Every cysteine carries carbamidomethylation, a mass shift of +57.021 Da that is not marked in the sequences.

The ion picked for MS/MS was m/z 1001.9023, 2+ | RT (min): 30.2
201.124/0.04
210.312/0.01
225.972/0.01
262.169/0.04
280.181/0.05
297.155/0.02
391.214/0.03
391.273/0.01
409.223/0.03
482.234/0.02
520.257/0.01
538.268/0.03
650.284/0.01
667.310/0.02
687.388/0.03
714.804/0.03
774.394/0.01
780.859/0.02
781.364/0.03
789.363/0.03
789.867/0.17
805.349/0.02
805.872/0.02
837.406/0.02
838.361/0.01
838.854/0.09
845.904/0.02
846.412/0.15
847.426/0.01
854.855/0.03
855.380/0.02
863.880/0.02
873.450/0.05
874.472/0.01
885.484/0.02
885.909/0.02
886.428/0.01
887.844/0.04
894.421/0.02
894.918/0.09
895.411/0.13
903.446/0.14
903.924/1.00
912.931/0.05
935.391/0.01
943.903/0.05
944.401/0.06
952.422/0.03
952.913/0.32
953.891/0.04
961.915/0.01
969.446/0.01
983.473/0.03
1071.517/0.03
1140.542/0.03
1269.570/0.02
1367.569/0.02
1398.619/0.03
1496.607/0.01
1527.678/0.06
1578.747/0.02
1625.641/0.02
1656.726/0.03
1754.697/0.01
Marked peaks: y2 +EK[Label:2H(4)] = 280.181, y3 +E = 409.223, y4 +E = 538.268, y5 +E = 667.310, y14 2+ = 887.844, b6 = 687.388, b8 +GE = 873.450, y2-H2O = 262.169, y3-H2O = 391.214, y4-H2O = 520.257, y5-NH3 = 650.284, y14-H3PO4 2+ = 838.854, y15-H2O 2+ = 935.391, b10-H3PO4 = 1071.517, b12-H3PO4 = 1367.569, b13-H3PO4 = 1496.607, b14-H3PO4 = 1625.641, b15-H3PO4 = 1754.697, a2 = 201.124, parent-H3PO4 2+ = 952.913, internal PAQ = 297.155
Rank 1: DLPAQR[Label:13C(6)]GEES[Phospho]S[Phospho]EEEEK[Label:2H(4)] - high
PTMs: a heavy SILAC label on R6, phosphorylation on S10, phosphorylation on S11 and a SILAC label on K16
Monoisotopic mass: 2001.7851 Da
Error: +2.5 ppm
Matched intensity: 26%
Cleavages seen: 7 of 15
Protein: HIRA-interacting protein 3 (HIRIP3, Q9BW71)
Precursor neutral mass: 2001.790 Da
Stretches of unproven order: D1-L2, P3-R6, G7-E8, E9-S11, E15-K16

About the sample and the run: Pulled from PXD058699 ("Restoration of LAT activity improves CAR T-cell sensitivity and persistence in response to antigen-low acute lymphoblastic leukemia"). This one is from Homo sapiens. The sample: strain: Jurkat (CD22BBz CAR clone) co-incubated with NALM6; material: cells; time: 15 min co-incubation; extract: phosphopeptides (TiO2 and Fe-NTA enrichment); fraction: high pH fraction 6. Digestion enzyme: trypsin. Fragmentation by HCD; spectra measured on Q Exactive HF-X.